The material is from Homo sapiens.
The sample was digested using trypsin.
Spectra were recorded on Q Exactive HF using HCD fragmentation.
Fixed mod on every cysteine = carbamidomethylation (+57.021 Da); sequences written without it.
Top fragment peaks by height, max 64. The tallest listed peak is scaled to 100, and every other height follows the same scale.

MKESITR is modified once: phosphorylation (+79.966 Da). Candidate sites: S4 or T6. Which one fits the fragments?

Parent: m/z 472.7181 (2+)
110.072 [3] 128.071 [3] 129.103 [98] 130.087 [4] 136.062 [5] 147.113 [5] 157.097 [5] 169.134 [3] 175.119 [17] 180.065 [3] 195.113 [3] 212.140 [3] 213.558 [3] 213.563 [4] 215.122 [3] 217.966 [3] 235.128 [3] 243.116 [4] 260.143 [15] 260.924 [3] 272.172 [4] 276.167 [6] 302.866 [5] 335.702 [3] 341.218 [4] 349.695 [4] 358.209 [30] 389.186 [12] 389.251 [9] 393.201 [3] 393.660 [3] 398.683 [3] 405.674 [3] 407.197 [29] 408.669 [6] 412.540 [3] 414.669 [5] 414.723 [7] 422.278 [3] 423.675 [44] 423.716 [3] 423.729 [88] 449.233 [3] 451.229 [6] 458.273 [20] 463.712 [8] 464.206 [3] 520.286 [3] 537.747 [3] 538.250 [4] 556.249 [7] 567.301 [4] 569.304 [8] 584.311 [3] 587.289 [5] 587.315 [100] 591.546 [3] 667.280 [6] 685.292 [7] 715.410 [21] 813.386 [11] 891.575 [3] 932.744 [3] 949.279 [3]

Ion(s) y2 at 276.167 and y3 at 389.251: match for S4, no match for T6. S4 carries the modification: MKES(ph)ITR.

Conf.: very high
Peak annotations: 175.12 is y1; 276.17 is y2; 389.25 is y3; 556.25 is y4; 685.29 is y5; 813.39 is y6; 407.20 is y6^2; 260.14 is b2; 389.19 is b3; 458.27 is y4-98; 587.32 is y5-98; 667.28 is y5-18; 715.41 is y6-98; 358.21 is y6-98^2; 398.68 is y6-17^2; 243.12 is b2-17; 423.73 is prec-98^2; 463.71 is prec-18^2; 464.21 is prec-17^2